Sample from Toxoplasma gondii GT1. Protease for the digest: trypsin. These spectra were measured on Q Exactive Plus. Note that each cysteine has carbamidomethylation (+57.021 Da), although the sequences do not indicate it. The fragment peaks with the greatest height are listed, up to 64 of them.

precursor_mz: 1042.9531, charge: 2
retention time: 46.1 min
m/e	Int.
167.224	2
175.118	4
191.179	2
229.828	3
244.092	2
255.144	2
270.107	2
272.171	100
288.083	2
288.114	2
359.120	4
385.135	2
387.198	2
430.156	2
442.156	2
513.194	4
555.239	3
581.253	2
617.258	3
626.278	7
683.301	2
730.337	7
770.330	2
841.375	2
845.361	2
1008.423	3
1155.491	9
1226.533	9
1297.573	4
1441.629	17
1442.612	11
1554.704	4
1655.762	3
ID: AGDDATLGSAAFYDIDDDPR (prob. 0.99)
PTMs: none | Matched intensity: 86% | Protein's organism: Toxoplasma gondii | Observed mass: 2083.892 Da
Marked peaks: 272.171 is y2 | 1441.629 is y13 | 1155.491 is y9 | 1226.533 is y10 | 730.337 is y6 | 626.278 is b7-H2O | 513.194 is b6-H2O | 359.120 is b4 | 1297.573 is y11 | 1554.704 is y14 | 175.118 is y1 | 617.258 is y5 | 1655.762 is y15 | 1008.423 is y8 | 845.361 is y7 | 841.375 is b10-H2O | 244.092 is b3 | 430.156 is b5 | 255.144 is y2-NH3 | 387.198 is y3 | 683.301 is b8-H2O | 288.083 is int. GDD | 770.330 is b9-H2O